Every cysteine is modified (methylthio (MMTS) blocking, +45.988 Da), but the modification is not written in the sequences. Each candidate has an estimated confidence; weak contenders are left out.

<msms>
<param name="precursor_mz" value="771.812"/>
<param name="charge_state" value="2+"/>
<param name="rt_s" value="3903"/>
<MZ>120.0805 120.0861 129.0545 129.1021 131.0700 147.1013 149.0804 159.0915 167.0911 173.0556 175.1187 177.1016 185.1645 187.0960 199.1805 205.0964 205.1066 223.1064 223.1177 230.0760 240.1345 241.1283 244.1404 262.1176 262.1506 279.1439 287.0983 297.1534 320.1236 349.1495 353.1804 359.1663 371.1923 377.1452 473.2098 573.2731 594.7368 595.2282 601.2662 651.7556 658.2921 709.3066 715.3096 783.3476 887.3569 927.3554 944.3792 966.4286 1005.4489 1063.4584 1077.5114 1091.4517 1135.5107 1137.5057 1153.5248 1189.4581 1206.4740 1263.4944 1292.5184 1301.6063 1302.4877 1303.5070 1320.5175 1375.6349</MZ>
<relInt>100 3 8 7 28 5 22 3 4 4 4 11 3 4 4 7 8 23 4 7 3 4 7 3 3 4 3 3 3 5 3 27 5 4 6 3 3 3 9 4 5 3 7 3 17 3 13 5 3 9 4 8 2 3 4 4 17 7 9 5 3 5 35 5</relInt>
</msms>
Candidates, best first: {"RSN[+0.9840]NQGGGDGFDGGFG": "85%", "RSNN[+0.9840]QGGGDGFDGGFG": "15%"}
Same sequence; the site is what is uncertain.
Molecular formula: C62H87N21O26; Share of listed intensity explained: 65%; Order taken from the database: R1-S2, G8-D9, F15-G16
What each peak is under the best match:
223.1064 y2
244.1404 b2
359.1663 b3
473.2098 b4
601.2662 b5
658.2921 b6
715.3096 b7
887.3569 b9
944.3792 b10
1091.4517 b11
1206.4740 b12
1263.4944 b13
1320.5175 b14
205.0964 y2-H2O
262.1176 y3-H2O
927.3554 b10-NH3
1189.4581 b12-NH3
594.7368 b12-H2O++
595.2282 b12-NH3++
651.7556 b14-H2O++
573.2731 a5
1063.4584 a11
1292.5184 a14
173.0556 int. GD
230.0760 int. N[+0.9840]N
287.0983 int. GGGD
320.1236 int. DGF
377.1452 int. GDGF
120.0805 F immonium

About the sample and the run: organism=Marchantia polymorpha. Protease: trypsin. Tandem mass spectra were obtained on Orbitrap Exploris 480 by means of HCD fragmentation.